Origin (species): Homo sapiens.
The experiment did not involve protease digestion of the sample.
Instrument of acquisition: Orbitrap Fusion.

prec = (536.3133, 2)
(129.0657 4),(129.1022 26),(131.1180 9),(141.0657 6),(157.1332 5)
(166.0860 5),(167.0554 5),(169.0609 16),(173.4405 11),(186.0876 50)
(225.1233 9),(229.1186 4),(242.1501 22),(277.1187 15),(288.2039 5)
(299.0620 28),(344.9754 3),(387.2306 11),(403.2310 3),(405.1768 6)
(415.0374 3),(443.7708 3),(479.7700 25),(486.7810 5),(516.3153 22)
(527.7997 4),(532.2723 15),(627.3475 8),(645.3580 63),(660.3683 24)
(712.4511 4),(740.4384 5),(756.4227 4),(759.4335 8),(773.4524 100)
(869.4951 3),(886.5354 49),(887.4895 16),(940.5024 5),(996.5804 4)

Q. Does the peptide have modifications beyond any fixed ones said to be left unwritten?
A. No, none.

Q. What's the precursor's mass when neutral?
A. Using (m/z − 1.00728) × 2, the mass is 1070.612 Da.

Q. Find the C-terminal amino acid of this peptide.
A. It is leucine or isoleucine (L/I).

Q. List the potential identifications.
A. GQIKEVERI (99%)

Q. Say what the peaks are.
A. y2 (288.2039); y4 (516.3153); y5 (645.3580); y6 (773.4524); y6++ (387.2306); y7 (886.5354); y7++ (443.7708); b2 (186.0876); y5-H2O (627.3475); y6-NH3 (756.4227); y8-H2O (996.5804); b2-NH3 (169.0609); prec-NH3++ (527.7997); int(EV) (229.1186); int(QI) (242.1501)